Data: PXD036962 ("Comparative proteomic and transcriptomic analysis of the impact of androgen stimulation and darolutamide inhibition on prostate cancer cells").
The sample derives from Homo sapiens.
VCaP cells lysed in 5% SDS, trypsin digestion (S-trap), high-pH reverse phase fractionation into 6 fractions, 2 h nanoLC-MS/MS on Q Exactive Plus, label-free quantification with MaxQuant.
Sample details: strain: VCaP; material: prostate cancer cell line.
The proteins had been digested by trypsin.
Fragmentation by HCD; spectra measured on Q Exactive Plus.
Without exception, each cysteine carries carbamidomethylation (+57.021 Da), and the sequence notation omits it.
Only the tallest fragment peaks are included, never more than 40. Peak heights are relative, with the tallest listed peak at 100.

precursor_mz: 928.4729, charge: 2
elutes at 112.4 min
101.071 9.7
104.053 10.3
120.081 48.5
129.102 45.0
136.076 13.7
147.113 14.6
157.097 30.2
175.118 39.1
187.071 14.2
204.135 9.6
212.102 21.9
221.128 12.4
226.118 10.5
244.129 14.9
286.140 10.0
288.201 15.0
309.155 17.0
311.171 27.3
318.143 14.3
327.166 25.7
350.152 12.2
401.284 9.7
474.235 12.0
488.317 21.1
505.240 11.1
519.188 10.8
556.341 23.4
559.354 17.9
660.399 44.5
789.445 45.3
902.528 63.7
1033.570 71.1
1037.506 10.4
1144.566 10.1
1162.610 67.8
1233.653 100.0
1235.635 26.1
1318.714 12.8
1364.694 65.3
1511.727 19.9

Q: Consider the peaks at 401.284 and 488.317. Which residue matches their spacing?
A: Observed difference: 87.033. Matching residue: serine (S). Residue mass: 87.032.

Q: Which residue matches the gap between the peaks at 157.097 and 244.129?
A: The difference is 87.032, which corresponds to serine (S), residue mass 87.032.

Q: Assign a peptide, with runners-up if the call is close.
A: GVSTFMAEMLETASILR [firm]

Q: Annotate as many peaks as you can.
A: 175.118 = y1, 288.201 = y2, 401.284 = y3, 488.317 = y4, 559.354 = y5, 660.399 = y6, 789.445 = y7, 902.528 = y8, 1033.570 = y9, 1162.610 = y10, 1233.653 = y11, 1364.694 = y12, 157.097 = b2, 244.129 = b3, 226.118 = b3-H2O, 327.166 = b4-H2O, 474.235 = b5-H2O, 129.102 = a2, 350.152 = internal FMA, 104.053 = Imm-M, 120.081 = Imm-F

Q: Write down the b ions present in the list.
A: b2 and b3.

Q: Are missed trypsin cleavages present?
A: Zero.

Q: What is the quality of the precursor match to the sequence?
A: m/z calculated: 928.4683. Resulting error: +5.0 ppm.